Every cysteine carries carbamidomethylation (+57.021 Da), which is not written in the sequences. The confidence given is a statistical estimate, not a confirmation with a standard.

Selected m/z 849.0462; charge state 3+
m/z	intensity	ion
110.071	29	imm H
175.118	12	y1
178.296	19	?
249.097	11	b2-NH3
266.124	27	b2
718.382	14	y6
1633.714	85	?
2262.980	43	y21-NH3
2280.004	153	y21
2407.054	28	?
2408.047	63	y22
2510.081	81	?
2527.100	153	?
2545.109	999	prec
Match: HQGVMVGMGQKDSYVGDEAQSKR + a calcium ion in place of two protons (+37.947 Da) (site open) (uncertain, 40%)

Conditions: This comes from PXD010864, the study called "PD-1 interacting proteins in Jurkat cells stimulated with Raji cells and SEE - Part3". Sample species: Homo sapiens. Sample details: strain: Jurkat T cells with Raji B cells; material: cell lysate; extract: Strep-Tactin affinity purification of PD-1 complexes. Digest: trypsin. The measurements were made on Orbitrap Fusion Lumos. These are deconvoluted peaks, so an ion of higher charge, the precursor included, can appear at its 1+ m/z.